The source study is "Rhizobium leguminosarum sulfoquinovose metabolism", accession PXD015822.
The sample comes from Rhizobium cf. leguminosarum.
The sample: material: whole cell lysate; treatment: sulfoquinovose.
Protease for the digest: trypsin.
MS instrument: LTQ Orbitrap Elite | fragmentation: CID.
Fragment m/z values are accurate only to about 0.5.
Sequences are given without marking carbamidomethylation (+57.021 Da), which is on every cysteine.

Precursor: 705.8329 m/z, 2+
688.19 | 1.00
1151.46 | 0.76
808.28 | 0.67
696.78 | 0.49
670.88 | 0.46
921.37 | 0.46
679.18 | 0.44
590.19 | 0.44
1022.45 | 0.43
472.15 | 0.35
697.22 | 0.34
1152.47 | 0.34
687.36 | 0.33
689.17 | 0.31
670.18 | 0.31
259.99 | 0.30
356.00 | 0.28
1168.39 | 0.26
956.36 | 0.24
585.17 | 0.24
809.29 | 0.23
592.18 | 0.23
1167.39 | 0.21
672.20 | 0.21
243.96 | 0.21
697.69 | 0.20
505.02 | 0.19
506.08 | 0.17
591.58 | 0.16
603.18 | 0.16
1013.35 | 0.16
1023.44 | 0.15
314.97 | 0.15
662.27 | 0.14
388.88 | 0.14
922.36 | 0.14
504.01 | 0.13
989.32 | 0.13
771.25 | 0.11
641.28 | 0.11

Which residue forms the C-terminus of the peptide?
K (lysine).

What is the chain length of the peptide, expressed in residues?
A total of 12 residues.

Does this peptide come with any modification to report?
No, nothing to report.

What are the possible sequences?
1. MQETLESNYAPK, firm

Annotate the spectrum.
y10 = 1151.46, y7 = 808.28, p-H2O++ = 696.78, y8 = 921.37, y6 = 679.18, y9 = 1022.45, b4-H2O = 472.15, y10 iso1 = 1152.47, b2 = 259.99, b5-H2O = 585.17, y7 iso1 = 809.29, y5 = 592.18, b10 = 1167.39, y2 = 243.96, b5 = 603.18, y9 iso1 = 1023.44, y3 = 314.97, y6-NH3 = 662.27, y8 iso1 = 922.36